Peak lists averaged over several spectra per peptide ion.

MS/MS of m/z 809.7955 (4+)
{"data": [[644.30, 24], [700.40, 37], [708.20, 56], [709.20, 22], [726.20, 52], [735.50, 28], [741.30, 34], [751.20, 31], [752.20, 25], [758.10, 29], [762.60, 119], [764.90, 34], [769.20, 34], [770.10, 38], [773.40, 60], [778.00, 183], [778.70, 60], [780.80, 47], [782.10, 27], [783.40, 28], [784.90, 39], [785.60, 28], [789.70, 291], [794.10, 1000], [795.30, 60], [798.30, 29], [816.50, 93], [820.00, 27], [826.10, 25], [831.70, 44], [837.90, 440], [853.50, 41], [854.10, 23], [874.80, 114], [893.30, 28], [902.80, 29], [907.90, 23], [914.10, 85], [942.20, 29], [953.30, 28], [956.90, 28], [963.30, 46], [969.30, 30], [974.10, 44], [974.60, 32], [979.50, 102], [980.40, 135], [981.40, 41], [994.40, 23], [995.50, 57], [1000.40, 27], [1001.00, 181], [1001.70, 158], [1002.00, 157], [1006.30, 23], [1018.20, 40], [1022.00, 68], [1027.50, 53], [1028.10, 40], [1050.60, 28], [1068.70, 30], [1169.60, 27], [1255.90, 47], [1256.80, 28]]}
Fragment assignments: y9 at 1000.40 | y21(3+) at 762.60 | y23(3+) +PE at 837.90 | y25(3+) +TQ at 914.10 | y27(3+) +DM(+15.99) at 1001.70 | b6 at 726.20
Top candidate: SM(+15.99)DM(+15.99)TQPEGEHSAHEGM(+15.99)EGM(+15.99)DM(+15.99)SHAESAH (very high, 98%)
PTMs: oxidation on M2, oxidation on M4, oxidation on M17, oxidation on M20 and oxidation on M22
Elemental formula: C123H186N38O55S5
Theoretical neutral mass: 3235.1529 Da
Intensity explained: 18%
Cleavages seen: 5 of 28
From protein: Cytochrome bo(3) ubiquinol oxidase subunit 2 (cyoA, P0ABJ1)
Species: Escherichia coli
Residues the ladder does not order: S1-M2, D3-M4, T5-Q6, P7-E8, G9-M20, D21-H29

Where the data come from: Sample from Escherichia coli. The method of fragmentation was CID. Fragment tolerance: 0.5 m/z.